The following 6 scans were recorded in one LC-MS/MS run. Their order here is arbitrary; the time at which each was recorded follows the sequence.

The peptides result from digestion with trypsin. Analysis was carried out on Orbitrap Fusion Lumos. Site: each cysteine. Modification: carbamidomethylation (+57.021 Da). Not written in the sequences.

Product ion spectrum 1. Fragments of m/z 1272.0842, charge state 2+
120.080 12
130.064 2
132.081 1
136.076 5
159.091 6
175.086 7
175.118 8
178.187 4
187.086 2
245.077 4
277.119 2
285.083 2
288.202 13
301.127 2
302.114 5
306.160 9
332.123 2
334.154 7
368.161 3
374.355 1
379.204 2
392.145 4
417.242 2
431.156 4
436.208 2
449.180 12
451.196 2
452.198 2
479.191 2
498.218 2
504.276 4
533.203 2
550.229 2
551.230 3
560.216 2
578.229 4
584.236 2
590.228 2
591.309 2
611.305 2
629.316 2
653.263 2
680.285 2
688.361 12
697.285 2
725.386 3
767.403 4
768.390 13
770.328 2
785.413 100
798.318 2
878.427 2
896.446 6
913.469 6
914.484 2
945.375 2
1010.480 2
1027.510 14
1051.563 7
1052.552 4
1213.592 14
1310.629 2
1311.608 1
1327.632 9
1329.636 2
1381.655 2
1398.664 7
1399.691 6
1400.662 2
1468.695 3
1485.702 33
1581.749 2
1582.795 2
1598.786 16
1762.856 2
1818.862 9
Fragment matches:
120.080	imm(F)
136.076	imm(Y)
159.091	imm(W)
175.118	y(1)
245.077	int(DE)
277.119	int(EF)
288.202	y(2)
301.127	int(NW)
302.114	int(WD)
306.160	a(2)
334.154	b(2)
368.161	int(FGY)
392.145	int(DEF)
417.242	y(3)
431.156	int(WDE)
449.180	b(3)
498.218	int(PPSSE)
504.276	y(4)
560.216	b(4)-18
591.309	y(5)
611.305	int(PPSSEL)
688.361	y(6)
767.403	y(7)-18
768.390	y(7)-17
785.413	y(7)
896.446	y(8)-17
913.469	y(8)
945.375	b(7)
1010.480	y(9)-17
1027.510	y(9)
1213.592	y(10)
1327.632	y(11)
1381.655	y(12)-17
1398.664	y(12)
1485.702	y(13)
1581.749	y(14)-17
1598.786	y(14)
1818.862	y(16)
Top candidate: FWDEFGYLSANWNQPPSSELR
Confidence: 99%
RT: 16.2 min

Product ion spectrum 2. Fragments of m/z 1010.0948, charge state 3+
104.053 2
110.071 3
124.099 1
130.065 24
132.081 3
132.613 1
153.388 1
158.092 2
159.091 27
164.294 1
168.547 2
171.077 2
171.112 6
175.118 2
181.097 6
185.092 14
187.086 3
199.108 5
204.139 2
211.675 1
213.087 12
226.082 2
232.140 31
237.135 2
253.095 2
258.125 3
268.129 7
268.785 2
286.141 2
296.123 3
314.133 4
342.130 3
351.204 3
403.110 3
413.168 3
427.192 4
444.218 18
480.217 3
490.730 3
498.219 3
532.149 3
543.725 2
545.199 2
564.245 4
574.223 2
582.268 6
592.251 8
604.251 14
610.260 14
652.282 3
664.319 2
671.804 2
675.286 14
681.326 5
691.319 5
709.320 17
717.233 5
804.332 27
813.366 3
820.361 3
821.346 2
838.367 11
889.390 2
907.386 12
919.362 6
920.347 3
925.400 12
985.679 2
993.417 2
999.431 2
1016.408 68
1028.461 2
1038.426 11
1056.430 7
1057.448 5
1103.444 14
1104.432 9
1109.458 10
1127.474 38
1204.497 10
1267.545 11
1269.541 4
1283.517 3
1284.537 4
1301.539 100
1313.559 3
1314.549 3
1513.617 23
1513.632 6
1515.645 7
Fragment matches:
104.053	imm(M)
110.071	imm(H)
158.092	y(1)-17
159.091	imm(W)
171.112	int(TP-28)
175.118	y(1)
181.097	int(TP-18)
185.092	int(SP)
199.108	int(TP)
213.087	int(PD)
226.082	b(2)-18
232.140	y(2)
237.135	int(HV)
258.125	int(AW)
268.129	int(PTS-18)
286.141	int(PTS)
296.123	int(TPD-18)
314.133	int(TPD)
342.130	int(PDE)
413.168	int(PDEA)
427.192	y(4)-17
444.218	y(4)
498.219	int(PDPTS)
564.245	b(11)^2
592.251	b(6)-18
604.251	y(5)
610.260	b(6)
675.286	y(6)
681.326	a(7)
691.319	b(7)-18
709.320	b(7)
804.332	y(7)
820.361	b(8)-18
821.346	b(8)-17
838.367	b(8)
907.386	b(9)-18
919.362	y(8)
925.400	b(9)
1016.408	y(9)
1038.426	b(10)-18
1056.430	b(10)
1103.444	y(10)
1109.458	b(11)-18
1127.474	b(11)
1204.497	y(11)
1269.541	y(23)-18^2
1283.517	y(12)-18
1301.539	y(12)
1313.559	b(12)
1513.617	y(14)
1515.645	b(14)
Top candidate: ENATGHVESMAWTTPDPTSPDEACPDGR
Confidence: 99%
RT: 9.9 min

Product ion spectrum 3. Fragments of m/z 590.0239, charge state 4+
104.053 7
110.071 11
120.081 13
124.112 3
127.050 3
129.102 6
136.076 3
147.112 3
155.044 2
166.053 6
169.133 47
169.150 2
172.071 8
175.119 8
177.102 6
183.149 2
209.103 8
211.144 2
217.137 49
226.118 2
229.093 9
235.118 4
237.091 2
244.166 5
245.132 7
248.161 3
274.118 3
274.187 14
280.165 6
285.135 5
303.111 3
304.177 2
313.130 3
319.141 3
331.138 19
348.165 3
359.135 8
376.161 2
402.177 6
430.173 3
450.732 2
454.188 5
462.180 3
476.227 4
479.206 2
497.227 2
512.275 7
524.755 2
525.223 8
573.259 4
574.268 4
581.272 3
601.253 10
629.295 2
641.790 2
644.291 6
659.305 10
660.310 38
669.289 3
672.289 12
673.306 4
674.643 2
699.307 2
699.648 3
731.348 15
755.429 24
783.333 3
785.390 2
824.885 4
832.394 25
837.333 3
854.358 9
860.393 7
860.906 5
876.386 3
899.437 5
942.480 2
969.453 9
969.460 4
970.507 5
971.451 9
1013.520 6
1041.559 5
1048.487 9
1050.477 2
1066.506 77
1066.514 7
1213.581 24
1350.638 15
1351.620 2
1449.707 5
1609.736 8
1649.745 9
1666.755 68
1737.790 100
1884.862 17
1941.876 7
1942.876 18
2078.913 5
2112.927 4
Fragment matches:
104.053	imm(M)
110.071	imm(H)
120.081	imm(F)
172.071	int(GN)
175.119	y(1)
217.137	a(2)
229.093	int(GNG)
235.118	int(PH)
245.132	b(2)
274.187	y(2)
285.135	int(HF)
303.111	int(MGN)
319.141	int(NGF)
376.161	int(GNGF)
430.173	int(TAPC)
454.188	int(GCVH)
476.227	y(8)-18^2
524.755	y(9)-18^2
660.310	y(5)
673.306	b(7)-18
731.348	y(6)
824.885	y(14)-18^2
832.394	y(7)
860.393	y(15)-18^2
969.460	y(8)
971.451	y(17)^2
1048.487	y(9)-18
1066.514	y(9)
1213.581	y(10)
1350.638	y(11)
1449.707	y(12)
1609.736	y(13)
1649.745	y(14)-17
1666.755	y(14)
1737.790	y(15)
1884.862	y(16)
1941.876	y(17)
2112.927	y(19)
Top candidate: IMGNGFAGCVHFPHTAPCEVR
Confidence: 99%
RT: 9.3 min

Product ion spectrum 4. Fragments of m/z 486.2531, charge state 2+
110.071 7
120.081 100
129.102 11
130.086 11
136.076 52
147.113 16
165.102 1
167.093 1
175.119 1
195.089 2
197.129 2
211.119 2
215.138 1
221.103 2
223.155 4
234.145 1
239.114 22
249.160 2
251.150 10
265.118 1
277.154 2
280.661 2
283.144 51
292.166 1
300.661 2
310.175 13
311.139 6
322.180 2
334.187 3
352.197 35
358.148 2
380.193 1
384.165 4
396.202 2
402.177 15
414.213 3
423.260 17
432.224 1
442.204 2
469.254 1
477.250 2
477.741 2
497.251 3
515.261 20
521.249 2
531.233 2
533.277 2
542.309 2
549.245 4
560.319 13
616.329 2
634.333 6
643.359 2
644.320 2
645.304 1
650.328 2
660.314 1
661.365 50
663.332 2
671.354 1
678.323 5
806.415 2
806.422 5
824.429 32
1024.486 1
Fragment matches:
110.071	imm(H)
120.081	imm(F)
129.102	y(1)-18
130.086	y(1)-17
136.076	imm(Y)
147.113	y(1)
211.119	int(TH-28)
221.103	int(TH-18)
223.155	int(HL-28)
239.114	int(TH)
249.160	int(LY-28)
251.150	int(HL)
265.118	int(YT)
277.154	int(LY)
280.661	y(4)^2
283.144	a(2)
292.166	y(2)-18
310.175	y(2)
311.139	b(2)
322.180	y(5)-18^2
334.187	int(THL-18)
352.197	int(THL)
384.165	int(YTH-18)
402.177	int(YTH)
414.213	int(HLY)
423.260	y(3)
477.250	precursor-18^2
477.741	precursor-17^2
515.261	int(YTHL)
521.249	a(4)
531.233	b(4)-18
542.309	y(4)-18
549.245	b(4)
560.319	y(4)
643.359	y(5)-18
644.320	b(5)-18
661.365	y(5)
806.422	y(6)-18
824.429	y(6)
Top candidate: FYTHLYK
Confidence: 99%
RT: 5.8 min

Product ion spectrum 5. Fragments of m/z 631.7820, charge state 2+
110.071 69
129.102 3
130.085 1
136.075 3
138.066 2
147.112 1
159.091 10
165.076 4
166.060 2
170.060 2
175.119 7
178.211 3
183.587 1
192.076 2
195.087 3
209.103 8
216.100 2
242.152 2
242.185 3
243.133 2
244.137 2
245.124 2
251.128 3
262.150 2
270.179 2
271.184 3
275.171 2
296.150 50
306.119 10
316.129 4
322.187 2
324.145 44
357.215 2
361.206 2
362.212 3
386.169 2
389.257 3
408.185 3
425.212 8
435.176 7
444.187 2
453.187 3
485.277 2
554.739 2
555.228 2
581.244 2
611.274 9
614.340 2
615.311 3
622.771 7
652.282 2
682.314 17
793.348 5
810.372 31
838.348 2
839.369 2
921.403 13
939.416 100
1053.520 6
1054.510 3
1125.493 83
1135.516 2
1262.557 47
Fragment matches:
110.071	imm(H)
136.075	imm(Y)
159.091	imm(W)
175.119	y(1)
244.137	y(2)-18
245.124	y(2)-17
262.150	y(2)
296.150	a(2)
316.129	int(WE)
324.145	b(2)
386.169	int(EQAG)
408.185	y(3)-17
425.212	y(3)
435.176	b(3)-18
444.187	int(WEQ)
453.187	b(3)
554.739	y(9)-17^2
581.244	b(4)
611.274	y(5)
622.771	precursor-18^2
652.282	b(5)
682.314	y(6)
793.348	y(7)-17
810.372	y(7)
838.348	b(7)
921.403	y(8)-18
939.416	y(8)
1125.493	y(9)
1262.557	precursor
Top candidate: HWEQAGEYSR
Confidence: 99%
RT: 4.0 min

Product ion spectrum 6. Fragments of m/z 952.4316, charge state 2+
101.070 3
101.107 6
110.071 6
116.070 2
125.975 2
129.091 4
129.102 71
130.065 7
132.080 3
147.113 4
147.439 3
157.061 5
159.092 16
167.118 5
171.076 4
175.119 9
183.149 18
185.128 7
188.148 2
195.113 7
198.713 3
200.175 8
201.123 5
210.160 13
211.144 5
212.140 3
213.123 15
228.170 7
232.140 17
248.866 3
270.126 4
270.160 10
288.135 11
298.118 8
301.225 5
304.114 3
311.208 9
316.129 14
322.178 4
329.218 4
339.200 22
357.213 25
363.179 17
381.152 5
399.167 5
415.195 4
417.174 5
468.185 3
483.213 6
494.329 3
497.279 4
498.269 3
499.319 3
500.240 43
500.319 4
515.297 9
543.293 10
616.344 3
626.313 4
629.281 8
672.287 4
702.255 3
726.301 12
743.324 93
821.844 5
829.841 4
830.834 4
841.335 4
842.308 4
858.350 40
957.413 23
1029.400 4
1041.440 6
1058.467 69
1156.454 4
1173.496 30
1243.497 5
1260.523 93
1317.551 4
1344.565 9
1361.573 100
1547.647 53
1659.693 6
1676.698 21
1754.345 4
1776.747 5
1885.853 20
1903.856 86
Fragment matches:
101.107	a(1)
110.071	imm(H)
159.092	imm(W)
175.119	y(1)
200.175	a(2)
201.123	int(TV)
210.160	b(2)-18
211.144	b(2)-17
228.170	b(2)
232.140	y(2)
270.126	int(WT-18)
288.135	int(WT)
298.118	int(EW-18)
304.114	int(TSD)
316.129	int(EW)
329.218	a(3)
339.200	b(3)-18
357.213	b(3)
363.179	y(3)
381.152	int(NEH)
399.167	int(EWT-18)
415.195	int(VEW)
417.174	int(EWT)
483.213	y(4)-17
500.240	y(4)
515.297	a(4)
543.293	b(4)
629.281	y(5)
672.287	y(12)-18^2
726.301	y(6)-17
743.324	y(6)
829.841	y(14)-18^2
858.350	y(7)
957.413	y(8)
1041.440	y(9)-17
1058.467	y(9)
1173.496	y(10)
1243.497	y(11)-17
1260.523	y(11)
1361.573	y(12)
1547.647	y(13)
1676.698	y(14)
1903.856	precursor
Top candidate: KVEWTSDTVDNEHMGR
Confidence: 99%
RT: 6.0 min